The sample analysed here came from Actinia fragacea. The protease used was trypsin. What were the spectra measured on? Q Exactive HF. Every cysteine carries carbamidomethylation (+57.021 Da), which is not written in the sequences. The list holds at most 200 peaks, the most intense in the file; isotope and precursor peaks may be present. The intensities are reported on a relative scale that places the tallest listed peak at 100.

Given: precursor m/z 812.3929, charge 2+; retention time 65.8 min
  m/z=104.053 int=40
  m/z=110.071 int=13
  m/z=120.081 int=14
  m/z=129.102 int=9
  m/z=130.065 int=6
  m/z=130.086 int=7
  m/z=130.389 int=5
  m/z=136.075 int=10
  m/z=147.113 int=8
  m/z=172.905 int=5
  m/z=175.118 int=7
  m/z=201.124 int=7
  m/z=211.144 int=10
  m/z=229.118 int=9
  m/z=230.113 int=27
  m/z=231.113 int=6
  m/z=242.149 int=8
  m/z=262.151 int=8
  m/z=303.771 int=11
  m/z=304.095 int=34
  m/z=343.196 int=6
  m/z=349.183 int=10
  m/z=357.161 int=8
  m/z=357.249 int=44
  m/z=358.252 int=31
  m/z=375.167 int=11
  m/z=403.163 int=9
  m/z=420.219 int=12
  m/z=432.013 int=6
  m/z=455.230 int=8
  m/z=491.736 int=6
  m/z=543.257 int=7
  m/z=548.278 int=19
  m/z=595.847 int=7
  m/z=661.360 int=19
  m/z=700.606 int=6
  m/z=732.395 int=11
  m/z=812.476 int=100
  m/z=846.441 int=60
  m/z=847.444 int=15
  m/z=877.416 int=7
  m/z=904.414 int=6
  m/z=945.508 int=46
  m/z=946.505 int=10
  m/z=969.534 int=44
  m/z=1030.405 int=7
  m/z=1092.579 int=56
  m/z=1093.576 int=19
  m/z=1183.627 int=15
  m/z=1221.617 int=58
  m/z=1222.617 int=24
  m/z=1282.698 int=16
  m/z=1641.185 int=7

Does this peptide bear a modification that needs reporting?
No, nothing to report.

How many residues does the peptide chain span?
The peptide has 15 residues.

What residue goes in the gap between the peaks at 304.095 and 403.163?
Observed difference: 99.068. Matching residue: valine (V). Residue mass: 99.068.

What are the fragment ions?
* 175.118 = y1 +R
* 262.151 = y2 +S
* 349.183 = y3 +S
* 420.219 = y4 +A
* 548.278 = y5 +Q
* 661.360 = y6 +L
* 732.395 = y7 +A
* 846.441 = y8 +N
* 945.508 = y9 +V
* 1092.579 = y10 +F
* 1221.617 = y11 +E
* 304.095 = b3 +GDM
* 403.163 = b4 +V
* 375.167 = a4
* 201.124 = internal VE-CO
* 229.118 = internal VE
* 231.113 = internal MV
* 242.149 = internal LQ
* 104.053 = Imm-M
* 120.081 = Imm-F
* 847.444 = y8+i
* 946.505 = y9+i
* 1093.576 = y10+i
* 1222.617 = y11+i

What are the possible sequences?
GDMVEFVNALQASSR (0.99)
Likely also present: TGAIVDVPVGEELLGR, charge 2, m/z 812.95; its peaks: b3 230.113, b4 343.196, y9 969.534, y11 1183.627, y12 1282.698